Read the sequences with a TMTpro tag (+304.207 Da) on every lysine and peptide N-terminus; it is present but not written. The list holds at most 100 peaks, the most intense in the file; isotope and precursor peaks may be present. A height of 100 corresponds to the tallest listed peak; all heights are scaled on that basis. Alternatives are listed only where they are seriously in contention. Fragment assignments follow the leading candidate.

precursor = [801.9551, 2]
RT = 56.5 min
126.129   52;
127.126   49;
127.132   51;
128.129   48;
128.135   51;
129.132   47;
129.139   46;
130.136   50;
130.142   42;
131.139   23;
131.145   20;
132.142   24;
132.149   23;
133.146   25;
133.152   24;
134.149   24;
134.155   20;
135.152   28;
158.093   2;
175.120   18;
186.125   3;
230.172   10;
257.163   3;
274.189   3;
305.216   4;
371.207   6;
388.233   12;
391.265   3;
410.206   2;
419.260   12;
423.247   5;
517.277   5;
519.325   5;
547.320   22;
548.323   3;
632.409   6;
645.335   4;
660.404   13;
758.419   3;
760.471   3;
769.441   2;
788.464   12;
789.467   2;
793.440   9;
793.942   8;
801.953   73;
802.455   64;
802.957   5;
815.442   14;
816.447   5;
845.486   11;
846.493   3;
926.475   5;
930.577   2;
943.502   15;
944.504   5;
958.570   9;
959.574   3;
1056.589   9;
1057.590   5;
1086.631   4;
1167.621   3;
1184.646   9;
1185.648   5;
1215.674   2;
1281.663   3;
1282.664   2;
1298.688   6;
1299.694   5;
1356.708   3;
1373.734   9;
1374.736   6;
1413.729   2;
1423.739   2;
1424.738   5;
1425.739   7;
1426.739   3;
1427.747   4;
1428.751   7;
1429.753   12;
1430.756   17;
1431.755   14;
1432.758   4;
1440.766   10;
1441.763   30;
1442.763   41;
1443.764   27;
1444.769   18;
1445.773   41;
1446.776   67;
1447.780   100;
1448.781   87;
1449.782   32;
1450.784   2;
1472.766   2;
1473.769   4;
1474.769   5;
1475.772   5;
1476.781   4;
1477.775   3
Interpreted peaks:
175.120  y1 +R
274.189  y2 +V
388.233  y3 +N
517.277  y4 +E
645.335  y5 +Q
758.419  y6 +L
815.442  y7 +G
943.502  y8 +Q
1056.589  y9 +I
1184.646  y10 +Q
419.260  b1 +N
547.320  b2 +Q
660.404  b3 +I
788.464  b4 +Q
845.486  b5 +G
958.570  b6 +L
1086.631  b7 +Q
1215.674  b8 +E
158.093  y1-17
257.163  y2-17
371.207  y3-17
926.475  y8-17
1167.621  y10-17
391.265  a1
519.325  a2
632.409  a3
760.471  a4
930.577  a6
793.440  precursor-17^2
801.953  precursor^2
305.216  tag ion
126.129  tag reporter
127.126  tag reporter
127.132  tag reporter
128.129  tag reporter
128.135  tag reporter
129.132  tag reporter
129.139  tag reporter
130.136  tag reporter
130.142  tag reporter
131.139  tag reporter
131.145  tag reporter
132.142  tag reporter
132.149  tag reporter
133.146  tag reporter
133.152  tag reporter
134.149  tag reporter
134.155  tag reporter
135.152  tag reporter
548.323  b2 13C
789.467  b4 13C
793.942  precursor-17^2 13C
802.455  precursor^2 13C
802.957  precursor^2 13C2
816.447  y7 13C
846.493  b5 13C
944.504  y8 13C
959.574  b6 13C
1057.590  y9 13C
1185.648  y10 13C
Top hit: NQIQGLQENVR, probability 99%
Mods: only the fixed ones; Theoretical neutral mass: 1601.8810 Da; Precursor mass error: +9.1 ppm; Matched intensity: 63%; Cleavages seen: 10 of 10; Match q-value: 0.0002; Source protein: Small G protein signaling modulator 1 (Sgsm1, Q8BPQ7); Taxon: Mus musculus; Neutral mass: 1601.896 Da; Residues the ladder does not order: none

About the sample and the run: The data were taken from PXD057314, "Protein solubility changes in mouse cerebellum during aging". Sample from Mus musculus. Recorded for this sample: run type: fraction series; material: cerebellum; fraction: 54. Protein digestion was performed with trypsin. How were the spectra acquired? On Orbitrap Exploris 480, using HCD.